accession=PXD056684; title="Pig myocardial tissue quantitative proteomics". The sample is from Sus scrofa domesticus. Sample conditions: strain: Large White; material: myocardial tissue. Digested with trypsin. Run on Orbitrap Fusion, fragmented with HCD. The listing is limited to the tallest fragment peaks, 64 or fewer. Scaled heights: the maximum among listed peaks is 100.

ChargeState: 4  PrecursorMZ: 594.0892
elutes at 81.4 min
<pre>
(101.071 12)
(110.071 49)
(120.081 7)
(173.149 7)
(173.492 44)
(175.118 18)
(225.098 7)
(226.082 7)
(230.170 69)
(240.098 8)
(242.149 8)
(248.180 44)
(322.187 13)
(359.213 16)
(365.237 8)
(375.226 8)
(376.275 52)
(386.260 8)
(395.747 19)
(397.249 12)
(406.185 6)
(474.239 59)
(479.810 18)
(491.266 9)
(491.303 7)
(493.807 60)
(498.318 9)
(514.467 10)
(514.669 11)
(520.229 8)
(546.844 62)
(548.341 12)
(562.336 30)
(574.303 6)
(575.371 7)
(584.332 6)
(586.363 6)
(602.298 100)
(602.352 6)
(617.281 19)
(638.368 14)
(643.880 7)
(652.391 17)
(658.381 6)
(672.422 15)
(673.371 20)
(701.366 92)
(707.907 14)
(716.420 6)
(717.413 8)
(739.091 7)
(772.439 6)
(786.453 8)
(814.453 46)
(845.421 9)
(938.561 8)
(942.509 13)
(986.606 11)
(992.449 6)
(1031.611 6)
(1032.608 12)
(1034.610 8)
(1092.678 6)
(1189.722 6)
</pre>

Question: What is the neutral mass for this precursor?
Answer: 2372.328 Da, the result of (m/z minus 1.00728) times 4.

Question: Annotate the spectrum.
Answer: 376.275 -> y1 | 491.303 -> y2 | 638.368 -> y3 | 498.318 -> y4^2 | 1092.678 -> y5 | 546.844 -> y5^2 | 397.249 -> y6^3 | 652.391 -> y7^2 | 716.420 -> y8^2 | 359.213 -> b1 | 474.239 -> b2 | 602.298 -> b3 | 701.366 -> b4 | 814.453 -> b5 | 942.509 -> b6 | 586.363 -> y6-H2O^2 | 643.880 -> y7-NH3^2 | 707.907 -> y8-NH3^2 | 574.303 -> a3 | 673.371 -> a4 | 786.453 -> a5 | 242.149 -> LQ internal | 717.413 -> PK(tmt)FD internal | 101.071 -> Q immonium | 120.081 -> F immonium | 230.170 -> whole tag

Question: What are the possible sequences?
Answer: (tmt)-EDQVLQQNPPK(tmt)FDK(tmt) (99%)